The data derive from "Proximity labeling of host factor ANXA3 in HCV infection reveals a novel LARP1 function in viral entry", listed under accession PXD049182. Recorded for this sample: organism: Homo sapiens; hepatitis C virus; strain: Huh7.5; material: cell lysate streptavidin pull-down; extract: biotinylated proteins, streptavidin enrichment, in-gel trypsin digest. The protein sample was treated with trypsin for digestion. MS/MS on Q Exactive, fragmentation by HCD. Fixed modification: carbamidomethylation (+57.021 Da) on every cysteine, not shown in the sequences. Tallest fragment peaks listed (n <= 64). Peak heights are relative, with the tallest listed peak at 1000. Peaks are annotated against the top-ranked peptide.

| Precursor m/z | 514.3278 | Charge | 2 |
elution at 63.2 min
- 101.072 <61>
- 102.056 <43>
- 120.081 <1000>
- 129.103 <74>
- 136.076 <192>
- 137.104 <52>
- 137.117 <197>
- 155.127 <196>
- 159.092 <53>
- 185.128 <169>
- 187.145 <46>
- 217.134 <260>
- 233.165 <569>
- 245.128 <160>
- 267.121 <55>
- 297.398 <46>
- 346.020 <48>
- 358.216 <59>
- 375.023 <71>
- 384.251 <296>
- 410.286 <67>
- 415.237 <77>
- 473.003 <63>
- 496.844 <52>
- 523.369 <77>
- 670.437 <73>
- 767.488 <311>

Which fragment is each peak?
155.13 y1; 410.29 y4; 523.37 y5; 670.44 y6; 767.49 y7; 384.25 y7++; 358.22 b3; 137.12 y1-H2O; 233.17 a2; 217.13 int. PF-CO; 245.13 int. PF; 415.24 int. PFIG; 120.08 immonium F

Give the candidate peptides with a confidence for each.
FIPFIGVVK(+8.01)
Conf.: 0.99

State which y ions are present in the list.
y1, y4, y5, y6 and y7.

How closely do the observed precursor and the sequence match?
Calculation gives m/z 514.3251, hence an error of +5.2 ppm.

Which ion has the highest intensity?
The peak at m/z 120.081 is the ion immonium F, which here means the immonium ion of phenylalanine.